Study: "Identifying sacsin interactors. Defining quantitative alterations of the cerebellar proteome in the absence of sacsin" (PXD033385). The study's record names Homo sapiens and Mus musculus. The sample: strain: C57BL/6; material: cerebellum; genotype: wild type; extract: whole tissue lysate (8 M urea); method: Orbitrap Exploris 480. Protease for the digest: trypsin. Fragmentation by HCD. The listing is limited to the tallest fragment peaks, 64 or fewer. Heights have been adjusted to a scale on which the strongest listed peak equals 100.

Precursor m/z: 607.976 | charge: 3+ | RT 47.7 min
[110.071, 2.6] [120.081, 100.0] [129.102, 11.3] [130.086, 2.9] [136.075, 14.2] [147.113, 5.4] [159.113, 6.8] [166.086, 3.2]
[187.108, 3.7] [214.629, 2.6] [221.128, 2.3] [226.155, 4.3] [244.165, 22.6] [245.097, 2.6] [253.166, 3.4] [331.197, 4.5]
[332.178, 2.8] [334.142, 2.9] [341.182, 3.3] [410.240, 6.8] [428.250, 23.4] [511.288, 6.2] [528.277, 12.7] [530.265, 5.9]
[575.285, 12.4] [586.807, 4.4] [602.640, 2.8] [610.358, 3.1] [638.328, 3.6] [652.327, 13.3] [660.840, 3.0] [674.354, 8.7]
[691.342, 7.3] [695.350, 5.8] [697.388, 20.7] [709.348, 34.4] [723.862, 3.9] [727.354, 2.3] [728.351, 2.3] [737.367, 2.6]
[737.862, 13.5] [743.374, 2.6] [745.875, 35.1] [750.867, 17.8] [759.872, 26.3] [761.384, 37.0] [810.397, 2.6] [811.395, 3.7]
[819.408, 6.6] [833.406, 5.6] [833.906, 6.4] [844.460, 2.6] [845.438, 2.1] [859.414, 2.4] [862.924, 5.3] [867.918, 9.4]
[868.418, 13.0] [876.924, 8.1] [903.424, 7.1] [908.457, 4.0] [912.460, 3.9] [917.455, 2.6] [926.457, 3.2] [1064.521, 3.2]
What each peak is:
* 147.113 = y(1) +K
* 244.165 = y(2) +P
* 917.455 = y(7)
* 1064.521 = y(8) +F
* 129.102 = y(1)-H2O
* 130.086 = y(1)-NH3
* 226.155 = y(2)-H2O
* 120.081 = Imm-F
Call: ASSTANLIFEDC[+57.0215]RIPK - 90%
Modifications: carbamidomethylation on C12 | Intensity explained: 25% | Backbone bonds with an ion: 4 of 15 | Protein match: Short-chain specific acyl-CoA dehydrogenase, mitochondrial (Acads, Q07417) | Observed mass: 1820.906 Da | Stretches of unproven order: A1-I8, E10-I14